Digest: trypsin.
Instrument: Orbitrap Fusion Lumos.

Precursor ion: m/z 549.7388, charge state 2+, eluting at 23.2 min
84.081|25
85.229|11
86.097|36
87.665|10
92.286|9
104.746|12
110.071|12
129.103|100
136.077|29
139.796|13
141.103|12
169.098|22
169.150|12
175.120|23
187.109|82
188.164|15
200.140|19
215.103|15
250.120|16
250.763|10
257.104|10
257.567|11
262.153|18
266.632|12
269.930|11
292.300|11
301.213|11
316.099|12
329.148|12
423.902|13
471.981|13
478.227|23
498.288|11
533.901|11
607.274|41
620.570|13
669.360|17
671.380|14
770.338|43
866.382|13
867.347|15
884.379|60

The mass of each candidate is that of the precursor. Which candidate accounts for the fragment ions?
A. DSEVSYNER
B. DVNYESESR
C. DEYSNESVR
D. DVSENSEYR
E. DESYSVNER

B - DVNYESESR.

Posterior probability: 99%
Identified fragments: 136.077 -> Y immonium | 175.120 -> y1 | 187.109 -> a2 | 215.103 -> b2 | 262.153 -> y2 | 329.148 -> b3 | 478.227 -> y4 | 607.274 -> y5 | 770.338 -> y6 | 866.382 -> y7-H2O | 867.347 -> y7-NH3 | 884.379 -> y7